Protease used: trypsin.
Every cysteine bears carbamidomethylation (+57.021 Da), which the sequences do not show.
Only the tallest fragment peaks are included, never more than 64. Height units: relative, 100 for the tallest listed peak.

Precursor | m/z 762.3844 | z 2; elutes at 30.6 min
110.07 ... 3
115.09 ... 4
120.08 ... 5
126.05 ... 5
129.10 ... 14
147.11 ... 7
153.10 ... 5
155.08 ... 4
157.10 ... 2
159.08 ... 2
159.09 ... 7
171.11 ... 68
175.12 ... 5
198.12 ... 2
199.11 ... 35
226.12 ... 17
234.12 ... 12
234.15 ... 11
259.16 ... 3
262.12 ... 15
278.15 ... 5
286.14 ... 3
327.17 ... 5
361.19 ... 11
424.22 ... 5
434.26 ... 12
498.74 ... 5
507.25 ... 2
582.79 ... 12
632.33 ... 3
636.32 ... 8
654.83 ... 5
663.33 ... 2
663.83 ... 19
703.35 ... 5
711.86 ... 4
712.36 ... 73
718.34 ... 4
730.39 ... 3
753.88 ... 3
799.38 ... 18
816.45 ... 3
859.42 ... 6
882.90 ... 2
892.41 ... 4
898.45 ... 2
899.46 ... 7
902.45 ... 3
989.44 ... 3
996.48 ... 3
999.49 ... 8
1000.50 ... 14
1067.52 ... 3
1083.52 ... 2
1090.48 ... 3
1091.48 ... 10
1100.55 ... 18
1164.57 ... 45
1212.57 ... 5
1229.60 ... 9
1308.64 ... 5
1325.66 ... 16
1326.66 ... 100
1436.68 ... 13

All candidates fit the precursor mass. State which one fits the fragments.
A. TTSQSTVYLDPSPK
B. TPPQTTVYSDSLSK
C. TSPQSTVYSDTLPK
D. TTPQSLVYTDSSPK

Which one? B, TPPQTTVYSDSLSK. Matched b and y ions: 2 for A, 13 for B, 3 for C and 2 for D.

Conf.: 99%
Explained peaks: 129.10: y1-H2O | 147.11: y1 | 171.11: a2 | 199.11: b2 | 234.15: y2 | 278.15: b3-H2O | 327.17: int. PQT | 424.22: b4 | 434.26: y4 | 507.25: b5-H2O | 636.32: y6 | 654.83: y12-NH3++ | 663.33: y12++ | 703.35: y13-NH3++ | 711.86: y13++ | 799.38: y7 | 898.45: y8 | 999.49: y9 | 1083.52: y10-NH3 | 1100.55: y10 | 1308.64: y12-NH3 | 1325.66: y12